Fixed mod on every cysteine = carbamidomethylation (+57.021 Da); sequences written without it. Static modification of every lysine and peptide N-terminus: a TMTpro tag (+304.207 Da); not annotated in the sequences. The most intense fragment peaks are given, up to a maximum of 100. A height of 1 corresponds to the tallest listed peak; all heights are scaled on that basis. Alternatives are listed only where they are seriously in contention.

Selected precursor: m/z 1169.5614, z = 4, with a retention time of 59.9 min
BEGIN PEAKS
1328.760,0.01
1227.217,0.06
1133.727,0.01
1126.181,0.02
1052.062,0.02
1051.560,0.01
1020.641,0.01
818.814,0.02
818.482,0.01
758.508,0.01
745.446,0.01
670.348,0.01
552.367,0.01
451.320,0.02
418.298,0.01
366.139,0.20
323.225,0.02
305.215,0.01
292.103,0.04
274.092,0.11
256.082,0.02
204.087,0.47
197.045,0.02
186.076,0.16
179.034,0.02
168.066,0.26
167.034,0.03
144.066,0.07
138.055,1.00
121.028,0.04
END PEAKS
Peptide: LLQVVYLHSNNITK carrying about 2425 Da of N-glycan of unsettled composition
Match confidence: 90%
Not ruled out: nothing close
Observed mass: 4674.216 Da
Ions assigned: 451.320 y1, 552.367 y2, 418.298 b1, 758.508 b4, 1020.641 b6, 1133.727 b7, 138.055 HexNAc fragment, 144.066 HexNAc fragment, 168.066 HexNAc-2H2O, 186.076 HexNAc-H2O, 204.087 HexNAc, 274.092 NeuAc-H2O, 292.103 NeuAc, 366.139 HexHexNAc, 818.482 Y1(3+), 1227.217 Y1(2+), 1328.760 Y2(2+), 305.215 whole tag, 818.814 Y1(3+)+i

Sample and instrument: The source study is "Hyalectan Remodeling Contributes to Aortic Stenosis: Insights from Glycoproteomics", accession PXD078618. Source organism: Homo sapiens. Conditions of this sample: material: aortic valve leaflet; extract: guanidine HCl extract, glycopeptide enriched (HILIC-Z); multiplexed groups: control valve, noncalcified and calcified regions of diseased valve, pooled reference. Protease used: trypsin. For these measurements the instrument was Orbitrap Ascend and fragmentation was done by HCD.